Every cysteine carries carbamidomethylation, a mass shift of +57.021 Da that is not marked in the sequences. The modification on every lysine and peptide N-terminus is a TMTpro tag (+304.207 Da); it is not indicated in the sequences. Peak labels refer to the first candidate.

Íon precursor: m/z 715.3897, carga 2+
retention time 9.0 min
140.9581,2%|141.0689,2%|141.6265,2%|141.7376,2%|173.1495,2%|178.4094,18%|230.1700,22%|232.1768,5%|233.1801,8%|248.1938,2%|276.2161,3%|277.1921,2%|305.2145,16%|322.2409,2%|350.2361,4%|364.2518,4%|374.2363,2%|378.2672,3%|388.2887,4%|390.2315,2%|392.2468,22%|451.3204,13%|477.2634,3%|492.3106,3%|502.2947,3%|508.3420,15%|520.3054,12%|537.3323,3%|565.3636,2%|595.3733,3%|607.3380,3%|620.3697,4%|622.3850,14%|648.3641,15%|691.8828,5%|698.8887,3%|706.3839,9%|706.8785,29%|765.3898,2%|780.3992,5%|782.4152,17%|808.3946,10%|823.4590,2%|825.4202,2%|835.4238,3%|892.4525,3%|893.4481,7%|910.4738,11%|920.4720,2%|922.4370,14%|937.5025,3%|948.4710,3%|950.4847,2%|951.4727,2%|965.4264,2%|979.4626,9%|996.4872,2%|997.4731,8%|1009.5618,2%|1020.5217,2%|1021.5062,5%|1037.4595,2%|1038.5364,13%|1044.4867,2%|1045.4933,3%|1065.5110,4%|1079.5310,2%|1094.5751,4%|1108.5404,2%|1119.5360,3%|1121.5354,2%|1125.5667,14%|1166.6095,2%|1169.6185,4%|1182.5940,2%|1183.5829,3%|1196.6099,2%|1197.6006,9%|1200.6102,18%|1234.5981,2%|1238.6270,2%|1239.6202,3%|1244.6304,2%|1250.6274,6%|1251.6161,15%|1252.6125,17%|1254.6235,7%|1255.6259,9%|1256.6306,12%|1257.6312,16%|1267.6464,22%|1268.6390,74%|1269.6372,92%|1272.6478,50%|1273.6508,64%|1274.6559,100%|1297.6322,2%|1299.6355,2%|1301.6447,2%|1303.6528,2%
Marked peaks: 451.3204 y1 +K | 508.3420 y2 +G | 622.3850 y3 +N | 782.4152 y4 +C | 910.4738 y5 +Q | 1038.5364 y6 +Q | 392.2468 b1 +S | 520.3054 b2 +Q | 648.3641 b3 +Q | 808.3946 b4 +C | 922.4370 b5 +N | 979.4626 b6 +G | 765.3898 y4-NH3 | 893.4481 y5-NH3 | 1021.5062 y6-NH3 | 502.2947 b2-H2O | 364.2518 a1 | 492.3106 a2 | 620.3697 a3 | 780.3992 a4 | 706.3839 prec-H2O²⁺ | 706.8785 prec-NH3²⁺ | 305.2145 whole tag
Ranked matches: {"SQQCNGK": 0.99}
Elemental formula: C46[13C]14H102N14[15N]4O19S; Calculated mass: 1428.7640 Da; Mass error: +0.6 ppm; Explained intensity: 26%; Bond coverage: 6 of 6; Protein's organism: Homo sapiens; Observed mass: 1428.765 Da; Residues the ladder does not order: none

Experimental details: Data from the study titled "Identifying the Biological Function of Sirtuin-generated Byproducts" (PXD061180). The analysed material came from Homo sapiens. The protein sample was treated with trypsin for digestion. Instrument used: Orbitrap Fusion Lumos. Fragmentation used: HCD.